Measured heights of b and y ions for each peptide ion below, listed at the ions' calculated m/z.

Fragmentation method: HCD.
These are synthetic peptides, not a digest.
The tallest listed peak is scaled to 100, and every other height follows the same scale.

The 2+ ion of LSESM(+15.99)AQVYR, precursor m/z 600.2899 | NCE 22
175.119/38 "y1"
201.123/61 "b2"
330.166/18 "b3"
338.182/93 "y2"
392.195/6 "y6++"
417.198/15 "b4"
435.711/22 "y7++"
437.251/70 "y3"
500.232/75 "y8++"
543.748/89 "y9++"
564.233/18 "b5"
565.309/52 "y4"
635.271/12 "b6"
636.346/79 "y5"
763.329/18 "b7"
783.382/35 "y6"
862.398/22 "b8"
870.414/100 "y7"
999.456/65 "y8"
1025.461/8 "b9"
1086.488/37 "y9"

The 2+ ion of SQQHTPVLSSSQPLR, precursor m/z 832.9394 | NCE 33
175.119/7 "y1"
216.098/8 "b2"
344.156/6 "b3"
385.256/7 "y3"
481.215/14 "b4"
582.263/28 "b5"
661.365/4 "y12++"
687.378/4 "y6"
774.410/11 "y7"
887.495/8 "y8"
986.563/3 "y9"
1083.616/100 "y10"
1184.663/29 "y11"
1280.623/2 "b12"
1321.722/10 "y12"

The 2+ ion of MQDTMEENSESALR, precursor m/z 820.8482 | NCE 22
175.119/16 "y1"
260.106/64 "b2"
359.240/13 "y3"
375.133/31 "b3"
446.272/20 "y4"
476.181/25 "b4"
575.315/13 "y5"
607.221/16 "b5"
662.347/20 "y6"
736.264/22 "b6"
755.328/20 "y13++"
776.390/22 "y7"
905.432/49 "y8"
1034.475/73 "y9"
1165.515/45 "y10"
1266.563/33 "y11"
1381.590/100 "y12"

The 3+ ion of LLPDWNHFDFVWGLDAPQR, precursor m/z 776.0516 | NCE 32
175.119/9 "y1"
227.175/18 "b2"
400.230/36 "y3"
471.267/74 "y4"
471.743/3 "y8++"
586.294/47 "y5"
699.378/18 "y6"
756.400/100 "y7"
794.389/3 "y13++"
814.388/3 "b13++"
851.410/2 "y14++"
942.479/70 "y8"
944.450/7 "y15++"
1001.963/5 "y16++"
1041.548/13 "y9"
1050.490/53 "y17++"
1188.616/8 "y10"
1285.600/10 "b10"
1303.643/11 "y11"
1384.668/14 "b11"
1450.711/10 "y12"

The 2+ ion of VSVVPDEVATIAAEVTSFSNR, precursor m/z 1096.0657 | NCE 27
175.119/2 "y1"
187.108/5 "b2"
286.176/70 "b3"
289.162/3 "y2"
376.194/11 "y3"
385.245/36 "b4"
482.297/2 "b5"
523.262/7 "y4"
597.324/1 "b6"
610.294/13 "y5"
711.342/20 "y6"
726.367/16 "b7"
810.410/17 "y7"
825.435/10 "b8"
896.472/7 "b9"
903.947/58 "y17++"
939.453/20 "y8"
953.481/20 "y18++"
997.520/7 "b10"
1010.490/37 "y9"
1046.531/1 "y20++"
1081.527/83 "y10"
1110.604/4 "b11"
1181.641/2 "b12"
1194.611/23 "y11"
1252.678/1 "b13"
1295.659/31 "y12"
1366.696/42 "y13"
1381.721/1 "b14"
1465.765/14 "y14"
1594.807/4 "y15"
1709.834/4 "y16"
1806.887/100 "y17"
1905.955/2 "y18"

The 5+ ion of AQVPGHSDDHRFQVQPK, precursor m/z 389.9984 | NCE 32
147.113/37 "y1"
200.103/31 "b2"
244.166/99 "y2"
299.171/4 "b3"
347.198/8 "y8+++"
372.224/3 "y3"
385.540/7 "y9+++"
423.883/5 "y10+++"
451.764/5 "y7++"
452.893/4 "y11+++"
471.293/3 "y4"
498.580/22 "y12+++"
517.587/21 "y13+++"
520.293/100 "y8++"
549.938/25 "y14+++"
577.807/11 "y9++"
635.320/4 "y10++"
678.836/31 "y11++"
746.420/5 "y6"
747.366/8 "y12++"
775.877/12 "y13++"

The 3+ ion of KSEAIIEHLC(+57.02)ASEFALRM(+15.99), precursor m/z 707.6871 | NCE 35
166.053/59 "y1"
173.092/6 "b3++"
216.134/24 "b2"
322.154/9 "y2"
345.177/12 "b3"
416.214/12 "b4"
435.238/9 "y3"
454.745/100 "b8++"
506.276/24 "y4"
511.287/26 "b9++"
529.298/29 "b5"
550.747/3 "y9++"
591.303/21 "b10++"
607.289/3 "y10++"
626.821/9 "b11++"
642.382/18 "b6"
653.344/35 "y5"
670.337/9 "b12++"
675.818/35 "y11++"
734.859/12 "b13++"
740.340/12 "y12++"
771.425/62 "b7"
782.387/24 "y6"
796.882/21 "y13++"
808.393/6 "b14++"
843.911/3 "b15++"
853.424/9 "y14++"
869.419/35 "y7"
888.942/9 "y15++"
900.453/3 "b16++"
908.484/38 "b8"
940.456/35 "y8"
953.464/15 "y16++"
996.979/24 "y17++"
1021.568/6 "b9"
1100.486/56 "y9"
1213.570/24 "y10"
1350.629/6 "y11"
1479.672/6 "y12"

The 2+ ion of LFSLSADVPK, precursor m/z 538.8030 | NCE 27
147.113/2 "y1"
244.166/32 "y2"
261.160/54 "b2"
343.234/7 "y3"
348.192/15 "b3"
458.261/3 "y4"
482.261/4 "y9++"
529.298/8 "y5"
616.330/30 "y6"
729.414/14 "y7"
816.446/100 "y8"
963.515/12 "y9"

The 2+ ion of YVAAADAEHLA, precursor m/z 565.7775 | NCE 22
203.139/1 "y2"
263.139/65 "b2"
334.176/21 "b3"
340.198/3 "y3"
405.213/11 "b4"
434.712/7 "y9++"
464.712/2 "b9++"
469.241/4 "y4"
484.246/2 "y10++"
521.254/7 "b10++"
540.278/4 "y5"
591.277/2 "b6"
655.305/12 "y6"
726.342/23 "y7"
797.379/21 "y8"
868.416/100 "y9"
928.416/2 "b9"
967.484/3 "y10"

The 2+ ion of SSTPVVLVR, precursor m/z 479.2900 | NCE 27
175.071/6 "b2"
175.119/4 "y1"
274.187/3 "y2"
276.119/2 "b3"
341.734/100 "y6++"
387.271/11 "y3"
392.258/27 "y7++"
486.340/29 "y4"
585.408/15 "y5"
682.461/74 "y6"
783.509/7 "y7"